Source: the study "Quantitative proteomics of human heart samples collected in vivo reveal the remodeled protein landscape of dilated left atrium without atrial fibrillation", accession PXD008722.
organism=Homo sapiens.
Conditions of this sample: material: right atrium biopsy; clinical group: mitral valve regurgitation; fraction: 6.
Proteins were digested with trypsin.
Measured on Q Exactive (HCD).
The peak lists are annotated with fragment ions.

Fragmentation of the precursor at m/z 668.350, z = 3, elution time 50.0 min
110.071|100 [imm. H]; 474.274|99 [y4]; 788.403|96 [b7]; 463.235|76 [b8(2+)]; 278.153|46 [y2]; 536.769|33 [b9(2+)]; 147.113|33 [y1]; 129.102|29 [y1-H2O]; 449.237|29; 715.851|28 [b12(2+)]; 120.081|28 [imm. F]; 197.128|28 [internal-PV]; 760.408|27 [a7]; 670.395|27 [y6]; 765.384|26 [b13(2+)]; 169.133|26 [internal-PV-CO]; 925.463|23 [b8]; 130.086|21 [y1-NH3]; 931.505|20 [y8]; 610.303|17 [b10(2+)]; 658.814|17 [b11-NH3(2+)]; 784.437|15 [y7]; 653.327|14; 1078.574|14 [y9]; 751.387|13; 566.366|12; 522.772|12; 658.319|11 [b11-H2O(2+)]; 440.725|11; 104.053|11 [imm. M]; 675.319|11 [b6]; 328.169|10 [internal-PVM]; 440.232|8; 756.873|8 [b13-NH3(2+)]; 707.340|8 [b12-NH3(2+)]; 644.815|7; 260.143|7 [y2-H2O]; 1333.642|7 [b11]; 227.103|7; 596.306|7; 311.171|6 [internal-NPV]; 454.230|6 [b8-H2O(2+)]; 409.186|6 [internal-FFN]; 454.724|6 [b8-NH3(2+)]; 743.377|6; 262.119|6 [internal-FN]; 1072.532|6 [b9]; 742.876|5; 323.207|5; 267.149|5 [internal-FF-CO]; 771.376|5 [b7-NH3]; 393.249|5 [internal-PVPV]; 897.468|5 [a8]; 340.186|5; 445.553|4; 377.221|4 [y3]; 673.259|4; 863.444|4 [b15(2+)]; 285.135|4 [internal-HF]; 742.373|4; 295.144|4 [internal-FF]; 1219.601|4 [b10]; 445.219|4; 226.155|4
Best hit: QDRFAGLHFFNPVPVMK
Chance of being right: 99%
Modified residues: none
Calculated mass: 2002.0247 Da
Share of listed intensity explained: 86%
Cleavages seen: 11 of 16
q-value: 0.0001
Protein match: Hydroxyacyl-coenzyme A dehydrogenase, mitochondrial (HADH, Q16836)
Residues: 163-179
Species: Homo sapiens
Observed mass: 2002.028 Da
Stretches of unproven order: Q1-G6